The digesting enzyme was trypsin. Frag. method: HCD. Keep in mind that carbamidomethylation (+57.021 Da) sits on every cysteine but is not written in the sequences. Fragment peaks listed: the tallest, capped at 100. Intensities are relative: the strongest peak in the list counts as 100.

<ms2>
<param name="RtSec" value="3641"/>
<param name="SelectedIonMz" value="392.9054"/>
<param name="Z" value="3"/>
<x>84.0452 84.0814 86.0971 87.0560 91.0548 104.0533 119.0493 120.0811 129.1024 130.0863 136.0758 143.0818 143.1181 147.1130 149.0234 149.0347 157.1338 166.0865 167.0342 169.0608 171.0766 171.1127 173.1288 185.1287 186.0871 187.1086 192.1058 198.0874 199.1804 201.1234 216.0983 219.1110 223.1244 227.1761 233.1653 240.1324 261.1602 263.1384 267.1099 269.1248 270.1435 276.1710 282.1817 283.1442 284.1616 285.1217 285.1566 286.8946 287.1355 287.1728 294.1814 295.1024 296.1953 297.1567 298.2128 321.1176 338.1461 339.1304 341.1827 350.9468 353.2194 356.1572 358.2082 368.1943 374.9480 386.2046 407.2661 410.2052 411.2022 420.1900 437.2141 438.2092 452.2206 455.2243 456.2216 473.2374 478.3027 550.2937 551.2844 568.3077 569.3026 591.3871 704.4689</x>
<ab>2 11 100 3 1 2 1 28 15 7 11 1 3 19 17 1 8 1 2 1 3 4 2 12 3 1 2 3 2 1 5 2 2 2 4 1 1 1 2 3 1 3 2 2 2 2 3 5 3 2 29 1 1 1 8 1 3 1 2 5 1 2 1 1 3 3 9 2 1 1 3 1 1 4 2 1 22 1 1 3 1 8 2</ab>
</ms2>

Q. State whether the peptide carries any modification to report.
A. No modification to report.

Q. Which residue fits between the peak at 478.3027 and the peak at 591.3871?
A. The gap amounts to 113.0844; the matching residue is leucine or isoleucine (L/I) at residue mass 113.0841.

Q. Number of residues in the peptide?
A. 11 amino acid residues.

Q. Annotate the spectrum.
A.
147.1130 y1
294.1814 y2
407.2661 y3
478.3027 y4
591.3871 y5
296.1953 y5++
704.4689 y6
171.1127 b2
285.1566 b3
386.2046 b4
473.2374 b5
129.1024 y1-H2O
130.0863 y1-NH3
276.1710 y2-H2O
368.1943 b4-H2O
455.2243 b5-H2O
568.3077 b6-H2O
143.1181 a2
358.2082 a4
157.1338 int(IA-CO)
173.1288 int(SL-CO)
185.1287 int(IA)
186.0871 int(AN)
198.0874 int(NT-H2O)
199.1804 int(LI-CO)
201.1234 int(SL)
216.0983 int(NT)
227.1761 int(LI)
233.1653 int(LF-CO)
261.1602 int(LF)
269.1248 int(ANT-H2O)
287.1355 int(ANT)
298.2128 int(LIA)
84.0814 immonium K-NH3
86.0971 immonium L/I
87.0560 immonium N
120.0811 immonium F

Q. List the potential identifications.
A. VANTSLIALFK
Probability correct: 0.99

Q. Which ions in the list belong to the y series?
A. y1, y2, y3, y4, y5 and y6.

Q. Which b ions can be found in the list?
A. b2, b3, b4 and b5.

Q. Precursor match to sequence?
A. The mass error is +2.5 ppm, as the calculated m/z is 392.9044.

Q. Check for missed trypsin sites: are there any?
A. Count: 0.